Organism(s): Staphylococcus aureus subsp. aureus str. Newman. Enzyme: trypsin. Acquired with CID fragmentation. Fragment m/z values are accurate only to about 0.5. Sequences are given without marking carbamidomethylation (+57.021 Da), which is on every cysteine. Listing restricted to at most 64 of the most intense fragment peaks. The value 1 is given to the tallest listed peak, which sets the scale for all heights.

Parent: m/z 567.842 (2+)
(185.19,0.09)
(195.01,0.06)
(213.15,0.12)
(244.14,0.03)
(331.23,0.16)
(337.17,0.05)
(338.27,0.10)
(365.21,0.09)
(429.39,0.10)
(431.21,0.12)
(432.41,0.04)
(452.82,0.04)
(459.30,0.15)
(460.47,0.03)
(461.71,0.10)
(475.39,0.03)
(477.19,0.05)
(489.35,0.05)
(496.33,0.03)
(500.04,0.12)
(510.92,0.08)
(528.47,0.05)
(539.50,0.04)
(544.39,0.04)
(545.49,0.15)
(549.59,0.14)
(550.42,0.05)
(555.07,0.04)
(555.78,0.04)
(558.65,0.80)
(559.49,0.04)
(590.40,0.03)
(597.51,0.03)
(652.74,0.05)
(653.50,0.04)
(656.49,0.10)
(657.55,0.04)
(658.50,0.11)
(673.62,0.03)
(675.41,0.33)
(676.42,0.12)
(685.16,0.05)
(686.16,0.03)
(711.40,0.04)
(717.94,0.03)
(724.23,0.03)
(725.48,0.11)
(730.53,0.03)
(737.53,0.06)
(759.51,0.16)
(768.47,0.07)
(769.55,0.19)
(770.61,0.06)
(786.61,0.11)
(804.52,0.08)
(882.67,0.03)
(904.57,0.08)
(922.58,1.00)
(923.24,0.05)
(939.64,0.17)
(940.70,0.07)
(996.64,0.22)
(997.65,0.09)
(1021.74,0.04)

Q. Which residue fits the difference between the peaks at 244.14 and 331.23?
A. Here the gap is 87.09, a match for serine (S) with its residue mass of 87.03.

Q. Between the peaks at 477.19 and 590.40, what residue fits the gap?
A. It works out to 113.21, which fits leucine or isoleucine (L/I) (residue mass 113.08).

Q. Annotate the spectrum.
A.
ion	m/z
y2	244.14
y3	331.23
y5	545.49
y6	658.50
y7	759.51
y8	922.58
y9	1021.74
b2	213.15
b4	477.19
b5	590.40
b7	804.52
y8-H2O	904.57
b4-H2O	459.30
b7-H2O	786.61
a2	185.19
p-H2O 2+	558.65
b4-H2O M+1	460.47

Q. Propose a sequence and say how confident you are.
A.
- IVYTLTLSPK (confidence 99%)